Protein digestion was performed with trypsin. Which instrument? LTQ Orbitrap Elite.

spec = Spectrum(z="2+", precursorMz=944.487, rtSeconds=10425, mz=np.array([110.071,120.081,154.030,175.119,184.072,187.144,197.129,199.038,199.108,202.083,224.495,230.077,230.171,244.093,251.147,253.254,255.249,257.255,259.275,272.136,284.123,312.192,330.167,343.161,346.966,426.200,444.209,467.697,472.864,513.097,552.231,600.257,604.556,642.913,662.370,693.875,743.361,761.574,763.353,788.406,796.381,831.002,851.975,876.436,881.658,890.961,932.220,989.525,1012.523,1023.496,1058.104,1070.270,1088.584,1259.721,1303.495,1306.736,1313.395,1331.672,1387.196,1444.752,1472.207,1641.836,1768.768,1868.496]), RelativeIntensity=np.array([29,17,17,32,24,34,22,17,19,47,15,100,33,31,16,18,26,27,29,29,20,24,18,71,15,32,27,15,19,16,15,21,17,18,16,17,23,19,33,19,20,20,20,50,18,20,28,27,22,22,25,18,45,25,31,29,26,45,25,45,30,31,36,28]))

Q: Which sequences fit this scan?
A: NDLTIDQVILGAMGGTNR (firm, 99%)

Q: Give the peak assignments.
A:
175.119 y1+
202.083 a2+
230.077 b2+
272.136 y2-NH3+
330.167 internal DLT
343.161 b3+
426.200 b4-H2O+
444.209 b4+
763.353 y8+
876.436 y9+
989.525 y10+
1012.523 b9+
1088.584 y11+
1331.672 y13+
1444.752 y14+

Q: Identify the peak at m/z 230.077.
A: Assignment for m/z 230.077: b2+, i.e. the first 2 residues (ND), charge 1+.